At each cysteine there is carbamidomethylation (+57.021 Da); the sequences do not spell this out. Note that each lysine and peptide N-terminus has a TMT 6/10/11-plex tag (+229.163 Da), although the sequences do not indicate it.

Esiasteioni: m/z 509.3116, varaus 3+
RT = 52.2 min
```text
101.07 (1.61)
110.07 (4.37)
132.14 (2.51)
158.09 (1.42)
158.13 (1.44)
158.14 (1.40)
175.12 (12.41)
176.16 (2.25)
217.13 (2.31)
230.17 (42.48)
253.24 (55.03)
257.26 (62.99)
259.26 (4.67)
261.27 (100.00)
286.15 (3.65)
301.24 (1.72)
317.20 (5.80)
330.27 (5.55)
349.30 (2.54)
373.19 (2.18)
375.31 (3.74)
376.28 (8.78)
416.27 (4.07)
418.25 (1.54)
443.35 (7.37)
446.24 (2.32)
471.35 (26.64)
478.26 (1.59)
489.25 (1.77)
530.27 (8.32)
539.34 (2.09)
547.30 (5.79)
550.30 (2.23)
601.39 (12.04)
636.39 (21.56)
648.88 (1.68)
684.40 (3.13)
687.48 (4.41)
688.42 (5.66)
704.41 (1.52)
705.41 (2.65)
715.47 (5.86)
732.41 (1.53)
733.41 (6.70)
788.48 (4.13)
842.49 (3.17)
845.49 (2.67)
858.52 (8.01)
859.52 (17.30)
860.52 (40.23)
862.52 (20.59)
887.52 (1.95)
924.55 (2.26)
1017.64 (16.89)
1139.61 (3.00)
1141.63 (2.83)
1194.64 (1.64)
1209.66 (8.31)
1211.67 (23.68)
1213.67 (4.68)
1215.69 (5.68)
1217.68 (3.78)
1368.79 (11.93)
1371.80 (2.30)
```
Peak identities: 376.28: y1 +K, 539.34: y2 +Y, 636.39: y3 +P, 317.20: b1 +S, 446.24: b2 +E, 418.25: a2, 230.17: intact tag
Suggested sequence: SESKPYK (confidence 90%)
Intensity explained: 13%
Backbone bonds with an ion: 5 of 6
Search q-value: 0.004
Organism: Mytilus galloprovincialis

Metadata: Species sampled: Mytilus galloprovincialis. Protease used: trypsin. For these measurements the instrument was LTQ Orbitrap Elite.